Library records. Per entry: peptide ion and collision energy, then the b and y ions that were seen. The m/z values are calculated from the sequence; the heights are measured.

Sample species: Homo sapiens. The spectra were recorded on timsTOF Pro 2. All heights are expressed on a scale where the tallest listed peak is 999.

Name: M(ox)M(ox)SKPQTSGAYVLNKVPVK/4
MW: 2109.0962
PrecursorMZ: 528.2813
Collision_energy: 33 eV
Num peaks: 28
295.078 217 b2
343.234 999 y3
368.162 278 b6++
442.302 442 y4
448.800 126 y8++
462.202 122 b8++
490.712 185 b9++
510.205 185 b4
526.231 325 b10++
530.332 449 y9++
570.397 236 y5
594.361 117 y11++
607.763 199 b11++
637.877 208 y12++
657.297 138 b12++
684.440 302 y6
688.401 199 y13++
735.316 111 b6
770.860 192 b14++
797.524 242 y7
800.956 219 y15++
836.364 156 b7
896.593 223 y8
980.418 118 b9
1051.455 220 b10
1187.715 101 y11
1214.518 103 b11
1313.586 121 b12

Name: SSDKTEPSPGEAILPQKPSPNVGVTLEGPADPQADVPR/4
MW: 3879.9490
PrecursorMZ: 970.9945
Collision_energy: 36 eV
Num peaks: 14
272.172 746 y2
391.711 999 y7++
533.270 637 y10++
561.781 982 y11++
650.307 850 b13++
706.849 982 b14++
782.416 557 y7
897.442 643 y8
1065.532 253 y10
1122.554 471 y11
1122.585 431 y22++
1208.621 763 b24++
1235.140 614 y24++
1251.596 293 y12

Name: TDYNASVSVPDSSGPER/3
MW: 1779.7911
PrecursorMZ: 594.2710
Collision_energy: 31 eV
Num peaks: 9
422.693 631 y8++
545.268 490 y5
565.225 75 b5
632.300 381 y6
652.257 248 b6
747.327 139 y7
838.358 168 b8
844.380 999 y8
1034.479 333 b10

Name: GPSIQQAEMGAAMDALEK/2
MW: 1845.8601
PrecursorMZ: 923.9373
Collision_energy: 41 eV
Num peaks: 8
355.198 913 b4
575.304 999 y5
682.352 966 b7
706.344 493 y6
811.394 673 b8
905.440 173 y9
1165.523 606 y11
1236.560 639 y12

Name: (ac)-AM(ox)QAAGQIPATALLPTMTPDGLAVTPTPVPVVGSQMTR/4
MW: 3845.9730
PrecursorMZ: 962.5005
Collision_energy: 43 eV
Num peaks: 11
487.758 678 y9++
535.266 501 y4
537.292 454 y10++
585.819 562 y11++
679.319 530 y6
684.869 999 y13++
735.393 526 y14++
778.388 339 y7
974.509 685 y9
1170.630 220 y11
1368.730 249 y13

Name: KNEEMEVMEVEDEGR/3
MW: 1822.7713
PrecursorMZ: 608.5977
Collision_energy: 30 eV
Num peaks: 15
232.140 283 y2
361.183 200 y3
372.188 195 b3
476.210 264 y4
560.736 330 b9++
605.253 380 y5
632.271 79 b5
704.321 256 y6
761.313 999 b6
833.364 552 y7
860.382 338 b7
964.404 267 y8
991.422 203 b8
1063.472 82 y9
1120.465 108 b9